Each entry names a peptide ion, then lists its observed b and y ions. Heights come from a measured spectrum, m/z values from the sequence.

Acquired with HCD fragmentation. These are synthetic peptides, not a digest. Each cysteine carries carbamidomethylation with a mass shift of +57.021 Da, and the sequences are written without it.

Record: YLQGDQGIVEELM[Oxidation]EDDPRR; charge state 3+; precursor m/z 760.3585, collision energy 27
175.119;5 [y1]
214.640;18 [y3^2]
272.154;3 [y4^2]
277.155;22 [b2]
405.213;9 [b3]
428.273;45 [y3]
462.235;1 [b4]
524.248;3 [y8^2]
543.300;11 [y4]
577.262;2 [b5]
588.769;3 [y9^2]
653.291;10 [y10^2]
658.327;1 [y5]
702.825;27 [y11^2]
759.367;6 [y12^2]
787.878;28 [y13^2]
851.907;22 [y14^2]
875.426;1 [b8]
909.420;13 [y15^2]
937.931;100 [y16^2]
1001.960;73 [y17^2]
1047.489;1 [y8]
1058.502;6 [y18^2]

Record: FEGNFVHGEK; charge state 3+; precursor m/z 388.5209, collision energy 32
147.113;30 [y1]
167.092;2 [y3^2]
235.622;8 [y4^2]
276.155;7 [y2]
277.118;14 [b2]
285.156;3 [y5^2]
333.177;70 [y3]
334.140;1 [b3]
358.690;9 [y6^2]
415.711;4 [y7^2]
444.222;7 [y8^2]
448.183;6 [b4]
470.236;100 [y4]
569.304;41 [y5]
595.251;4 [b5]
716.373;28 [y6]
830.416;4 [y7]
887.437;5 [y8]

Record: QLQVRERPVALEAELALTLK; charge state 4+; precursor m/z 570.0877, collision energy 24
147.113;9 [y1]
242.150;2 [b2]
260.197;7 [y2]
273.186;3 [y5^2]
329.729;16 [y6^2]
361.245;21 [y3]
393.232;2 [b10^3]
394.250;1 [y7^2]
429.768;8 [y8^2]
430.926;3 [b11^3]
473.940;14 [b12^3]
474.329;36 [y4]
494.290;2 [y9^2]
497.619;6 [b13^3]
540.634;7 [b14^3]
545.366;85 [y5]
578.328;1 [b15^3]
589.344;17 [b10^2]
602.007;3 [b16^3]
645.886;44 [b11^2]
658.450;75 [y6]
679.400;11 [y18^3]
710.407;100 [b12^2]
717.095;8 [y19^3]
745.926;72 [b13^2]
787.492;31 [y7]
810.447;96 [b14^2]
858.529;23 [y8]
866.989;14 [b15^2]
902.507;8 [b16^2]
987.572;4 [y9]

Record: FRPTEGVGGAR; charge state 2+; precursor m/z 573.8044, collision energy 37
175.119;21 [y1]
303.178;2 [y3]
304.177;33 [b2]
360.199;5 [y4]
422.220;18 [y9^2]
422.719;7 [b8^2]
459.267;2 [y5]
500.270;7 [y10^2]
502.277;1 [b4]
516.289;21 [y6]
631.320;6 [b5]
645.331;11 [y7]
688.341;8 [b6]
746.379;13 [y8]
787.410;5 [b7]
843.432;100 [y9]
844.431;37 [b8]
901.453;10 [b9]
972.490;5 [b10]